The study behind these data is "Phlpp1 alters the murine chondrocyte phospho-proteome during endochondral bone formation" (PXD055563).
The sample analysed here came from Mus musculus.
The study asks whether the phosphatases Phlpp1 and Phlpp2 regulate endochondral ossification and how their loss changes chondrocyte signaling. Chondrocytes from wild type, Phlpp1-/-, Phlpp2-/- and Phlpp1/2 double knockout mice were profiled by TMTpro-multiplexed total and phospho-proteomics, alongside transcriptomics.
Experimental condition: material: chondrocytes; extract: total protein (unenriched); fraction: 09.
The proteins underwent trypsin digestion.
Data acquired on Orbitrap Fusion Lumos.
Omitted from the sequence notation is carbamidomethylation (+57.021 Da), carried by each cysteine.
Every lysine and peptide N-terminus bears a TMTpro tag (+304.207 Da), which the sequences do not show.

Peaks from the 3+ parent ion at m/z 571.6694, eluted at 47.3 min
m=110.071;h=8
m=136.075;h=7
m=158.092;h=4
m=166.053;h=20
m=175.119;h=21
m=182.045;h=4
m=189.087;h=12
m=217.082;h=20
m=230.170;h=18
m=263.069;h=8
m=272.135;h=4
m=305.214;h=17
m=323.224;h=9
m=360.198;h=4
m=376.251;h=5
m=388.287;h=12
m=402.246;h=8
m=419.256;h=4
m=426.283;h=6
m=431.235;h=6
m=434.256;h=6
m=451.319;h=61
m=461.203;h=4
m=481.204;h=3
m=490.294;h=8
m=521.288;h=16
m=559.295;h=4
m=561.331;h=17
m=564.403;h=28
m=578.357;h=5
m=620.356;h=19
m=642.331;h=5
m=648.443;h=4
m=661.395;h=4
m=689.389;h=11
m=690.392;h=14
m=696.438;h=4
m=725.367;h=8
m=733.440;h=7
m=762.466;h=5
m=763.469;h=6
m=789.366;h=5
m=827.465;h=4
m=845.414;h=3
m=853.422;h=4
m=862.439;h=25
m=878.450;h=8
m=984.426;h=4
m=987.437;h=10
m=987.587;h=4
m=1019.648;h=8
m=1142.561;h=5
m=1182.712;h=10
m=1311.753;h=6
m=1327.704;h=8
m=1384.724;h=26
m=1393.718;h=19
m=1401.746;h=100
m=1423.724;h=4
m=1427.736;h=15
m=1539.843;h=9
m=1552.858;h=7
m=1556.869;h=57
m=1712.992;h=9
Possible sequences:
1. NKPAYEINR	90%
Modifications: only the fixed ones
Elemental formula: C64[13C]14H127N17[15N]4O21
Mass error: -0.2 ppm
Explained intensity: 17%
Bond coverage: 6 of 8
Organism: Mus musculus
Measured neutral mass: 1711.986 Da
Order not shown by the fragments: P3-A4, I7-N8
Peak identities: 175.119 [y1] | 402.246 [y3] | 862.439 [y7] | 419.256 [b1] | 426.283 [b2++] | 1019.648 [b4] | 1182.712 [b5] | 1311.753 [b6] | 158.092 [y1-NH3] | 272.135 [y2-NH3] | 845.414 [y7-NH3] | 1712.992 [parent] | 136.075 [imm(Y)] | 305.214 [tag ion]